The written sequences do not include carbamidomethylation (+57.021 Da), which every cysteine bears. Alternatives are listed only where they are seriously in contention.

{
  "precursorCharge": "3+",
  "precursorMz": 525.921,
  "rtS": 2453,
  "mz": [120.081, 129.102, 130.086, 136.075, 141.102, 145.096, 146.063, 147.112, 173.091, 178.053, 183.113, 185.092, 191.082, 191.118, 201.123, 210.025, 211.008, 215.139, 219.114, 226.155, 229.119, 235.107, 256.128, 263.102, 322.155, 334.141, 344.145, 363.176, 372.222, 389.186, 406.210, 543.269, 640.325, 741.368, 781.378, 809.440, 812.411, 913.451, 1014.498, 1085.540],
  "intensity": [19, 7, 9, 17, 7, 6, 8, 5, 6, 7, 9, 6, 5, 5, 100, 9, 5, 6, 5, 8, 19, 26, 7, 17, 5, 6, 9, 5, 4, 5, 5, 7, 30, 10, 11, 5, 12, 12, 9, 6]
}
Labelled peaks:
147.11,y(1) +K
406.21,y(3) +QM
543.27,y(4) +H
640.33,y(5) +P
741.37,y(6) +T
812.41,y(7) +A
913.45,y(8) +T
1014.50,y(9) +T
1085.54,y(10) +A
229.12,b(2) +DL
344.15,b(3) +D
129.10,y(1)-18
130.09,y(1)-17
389.19,y(3)-17
201.12,a(2)
145.10,internal AT-28
173.09,internal AT
191.12,internal FA-28
219.11,internal FA
235.11,internal DF-28
263.10,internal DF
334.14,internal DFA
363.18,internal PHQ
120.08,imm. F
Call: DLDFATTATPHQMK
Reliability: near certain, 99%
Formula: C68H106N18O23S
Calculated mass: 1574.7399 Da
Bonds covered: 11 of 13
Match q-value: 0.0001
Precursor neutral mass: 1574.741 Da

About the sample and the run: Enzymatic digestion was performed using trypsin. Note that the data were acquired on Q Exactive with HCD fragmentation.